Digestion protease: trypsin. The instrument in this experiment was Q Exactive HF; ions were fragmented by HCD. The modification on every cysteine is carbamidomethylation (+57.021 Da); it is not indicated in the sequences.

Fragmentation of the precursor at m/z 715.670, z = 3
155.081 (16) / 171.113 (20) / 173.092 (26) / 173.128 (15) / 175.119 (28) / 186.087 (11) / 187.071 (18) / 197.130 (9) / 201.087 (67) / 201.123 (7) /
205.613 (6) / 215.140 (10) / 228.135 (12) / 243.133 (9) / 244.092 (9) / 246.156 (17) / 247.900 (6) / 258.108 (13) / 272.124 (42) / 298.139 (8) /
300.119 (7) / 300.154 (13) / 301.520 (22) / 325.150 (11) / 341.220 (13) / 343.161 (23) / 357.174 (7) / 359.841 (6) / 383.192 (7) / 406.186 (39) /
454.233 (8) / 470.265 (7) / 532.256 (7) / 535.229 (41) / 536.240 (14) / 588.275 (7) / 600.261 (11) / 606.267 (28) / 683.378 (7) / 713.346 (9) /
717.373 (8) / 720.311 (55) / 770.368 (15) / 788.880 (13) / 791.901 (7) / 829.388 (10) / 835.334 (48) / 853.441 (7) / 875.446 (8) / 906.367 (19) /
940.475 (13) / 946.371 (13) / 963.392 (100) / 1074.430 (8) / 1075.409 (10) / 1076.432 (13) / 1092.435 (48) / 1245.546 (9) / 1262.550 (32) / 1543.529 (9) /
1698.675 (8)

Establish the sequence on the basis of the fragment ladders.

The neutral mass is 2143.988 Da for the 3+ precursor at m/z 715.670.

From the C-terminus, the y series, with water plus one proton (19.018) as its origin:
y1 175.119: +156.101 = R
y2 246.156: +71.037 = A
y3 406.186: +160.030 = C(+57.02)
y4 535.229: +129.043 = E
y5 606.267: +71.038 = A
y6 720.311: +114.044 = N
y7 835.334: +115.023 = D
y8 906.367: +71.033 = A
y9 963.392: +57.025 = G
y10 1092.435: +129.043 = E
y12 1262.550: +170.115 = a gap consistent with A + V, or G + L/I
From the last y ion up to MH+: 882.45 = residues left unassigned

Start at 1.007 (a proton) and follow the b series from the N-terminus:
b2 201.087: +200.080 = a gap consistent with A + E
b3 272.124: +71.037 = A
b4 343.161: +71.037 = A
b? 600.261: +257.100 = a gap consistent with A + W, or C(+57.02) + P, or E + Q
b? 713.346: +113.085 = L/I
b? 770.368: +57.022 = G
b? 940.475: +170.107 = a gap consistent with A + V, or G + L/I

Given the precursor mass, the b ion at 770.368 and the y ion at 1262.550 break bonds that are 113.08 apart: L/I
Given the precursor mass, the b ion at 940.475 and the y ion at 1262.550 break bonds that are 57.02 apart: G
Given the precursor mass, the b ion at 940.475 and the y ion at 1092.435 break bonds that are 113.09 apart: L/I

Reading, N- to C-terminus: <gap 200.080>AA<gap 257.100>LGLGLEGADNAECAR (unresolved stretches are given as masses). Any L could be I.

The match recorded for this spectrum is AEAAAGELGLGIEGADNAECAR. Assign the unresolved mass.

AE weighs 200.080, for the gap of 200.080.
AGE weighs 257.101, for the gap of 257.100.
Its calculated mass is 2143.980 Da, and the precursor gives 2143.988.

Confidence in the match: high
Marked peaks: 171.113 is LG internal, 173.092 is a2+, 175.119 is y1+, 186.087 is NA internal, 187.071 is GE internal, 201.087 is b2+, 215.140 is EL-CO internal, 228.135 is GLG internal, 243.133 is EL internal, 244.092 is GAD internal, 246.156 is y2+, 258.108 is AGE internal, 272.124 is b3+, 300.154 is GEL internal, 325.150 is b4-H2O+, 341.220 is LGLG internal, 343.161 is b4+, 357.174 is GELG internal, 406.186 is y3+, 535.229 is y4+, 600.261 is b7+, 606.267 is y5+, 713.346 is b8+, 720.311 is y6+, 770.368 is b9+, 835.334 is y7+, 906.367 is y8+, 940.475 is b11+, 946.371 is y9-NH3+, 963.392 is y9+, 1074.430 is y10-H2O+, 1075.409 is y10-NH3+, 1092.435 is y10+, 1262.550 is y12+